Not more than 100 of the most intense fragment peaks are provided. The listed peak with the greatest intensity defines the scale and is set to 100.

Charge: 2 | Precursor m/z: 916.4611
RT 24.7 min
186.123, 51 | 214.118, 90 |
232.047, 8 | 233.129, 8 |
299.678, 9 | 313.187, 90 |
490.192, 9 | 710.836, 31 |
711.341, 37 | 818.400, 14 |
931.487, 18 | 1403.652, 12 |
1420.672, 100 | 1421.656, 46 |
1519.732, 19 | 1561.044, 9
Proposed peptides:
  NVVVPYNDIGNKNEEK (prob. 90%)
Mods: none | Molecular formula: C79H126N22O28 | Calculated mass: 1830.9112 Da | Precursor mass error: -1.9 ppm | Explained intensity: 86% | Order not shown by the fragments: N1-V2, P5-D8, G10-K16
Fragment annotation: 186.123 [a2], 214.118 [b2], 313.187 [b3], 490.192 [internal PYND], 710.836 [y12++], 711.341 [y12++ M+1], 818.400 [y7], 931.487 [y8], 1403.652 [y12-NH3], 1420.672 [y12], 1519.732 [y13]

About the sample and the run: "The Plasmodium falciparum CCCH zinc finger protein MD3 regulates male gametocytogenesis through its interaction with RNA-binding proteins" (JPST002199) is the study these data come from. Experimental condition: organism: Plasmodium falciparum. Proteins were cut into peptides with trypsin. Ion dissociation was performed by HCD.